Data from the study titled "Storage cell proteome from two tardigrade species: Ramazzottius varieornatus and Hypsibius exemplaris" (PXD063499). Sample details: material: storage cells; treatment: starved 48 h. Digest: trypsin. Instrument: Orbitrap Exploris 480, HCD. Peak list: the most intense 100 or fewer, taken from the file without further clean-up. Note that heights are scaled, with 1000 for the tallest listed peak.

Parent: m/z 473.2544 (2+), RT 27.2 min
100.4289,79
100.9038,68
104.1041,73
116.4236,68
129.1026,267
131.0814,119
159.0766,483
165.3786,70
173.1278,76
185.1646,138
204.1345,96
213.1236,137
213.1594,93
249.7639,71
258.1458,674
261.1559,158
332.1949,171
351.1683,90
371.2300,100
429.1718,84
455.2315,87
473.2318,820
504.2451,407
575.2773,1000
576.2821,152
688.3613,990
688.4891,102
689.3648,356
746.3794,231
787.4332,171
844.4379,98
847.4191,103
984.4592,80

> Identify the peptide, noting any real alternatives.
TGVLAGDANK (prob. 0.99)

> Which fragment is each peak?
y1-H2O	129.10
a2	131.08
b2	159.08
internal VL-CO	185.16
internal VL	213.16
b3	258.15
y2	261.16
y3	332.19
b4	371.23
y5	504.25
y6	575.28
y6 13C	576.28
y7	688.36
y7 13C	689.36
y8	787.43

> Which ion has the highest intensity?
m/z 575.2773 represents y6, namely the last 6 residues (AGDANK), charge 1+.